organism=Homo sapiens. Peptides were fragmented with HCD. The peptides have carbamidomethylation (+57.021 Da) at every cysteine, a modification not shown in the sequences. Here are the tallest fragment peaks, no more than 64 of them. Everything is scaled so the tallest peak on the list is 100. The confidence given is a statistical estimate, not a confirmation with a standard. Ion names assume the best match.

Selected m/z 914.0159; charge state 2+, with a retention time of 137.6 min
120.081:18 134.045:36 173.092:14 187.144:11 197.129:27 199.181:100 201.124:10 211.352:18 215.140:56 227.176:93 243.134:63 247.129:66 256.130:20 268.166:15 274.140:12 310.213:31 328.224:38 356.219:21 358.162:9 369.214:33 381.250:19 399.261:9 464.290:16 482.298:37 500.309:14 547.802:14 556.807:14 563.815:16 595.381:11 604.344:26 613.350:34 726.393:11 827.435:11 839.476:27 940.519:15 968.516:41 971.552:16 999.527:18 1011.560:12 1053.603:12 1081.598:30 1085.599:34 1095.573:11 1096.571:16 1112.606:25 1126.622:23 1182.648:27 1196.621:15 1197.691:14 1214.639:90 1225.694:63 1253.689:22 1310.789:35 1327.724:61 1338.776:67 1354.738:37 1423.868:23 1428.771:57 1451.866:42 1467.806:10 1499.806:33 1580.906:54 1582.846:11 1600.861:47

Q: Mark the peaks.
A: y1 = 134.045, y2 = 247.129, y8 = 971.552, y9 = 1085.599, y10 = 1214.639, y11 = 1327.724, y12 = 1428.771, y13 = 1499.806, y14 = 1600.861, b2 = 227.176, b3 = 328.224, b4 = 399.261, b5 = 500.309, b10 = 1126.622, b10++ = 563.815, b11 = 1225.694, b11++ = 613.350, b12 = 1338.776, b13 = 1451.866, b14 = 1580.906, y3-H2O = 358.162, y10-H2O = 1196.621, y14-H2O = 1582.846, b3-H2O = 310.213, b4-H2O = 381.250, b5-H2O = 482.298, b6-H2O = 595.381, b11-H2O++ = 604.344, a2 = 199.181, a11 = 1197.691, a12 = 1310.789, a13 = 1423.868, int. TA = 173.092, int. LT-CO = 187.144, int. LT-H2O = 197.129, int. LT = 215.140, int. IE = 243.134, int. TAT-H2O = 256.130, int. TAT = 274.140, int. ILE = 356.219

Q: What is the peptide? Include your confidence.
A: {"ILTATIENNRVILEID": "99%"}

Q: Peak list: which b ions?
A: b2, b3, b4, b5, b10, b11, b12, b13 and b14.

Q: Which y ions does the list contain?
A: y1, y2, y8, y9, y10, y11, y12, y13 and y14.

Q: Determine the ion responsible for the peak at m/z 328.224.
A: At m/z 328.224: b3, corresponding to the first 3 residues (ILT), charge 1+.

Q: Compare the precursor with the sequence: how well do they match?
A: The m/z calculates to 914.0147, so the error is +1.3 ppm.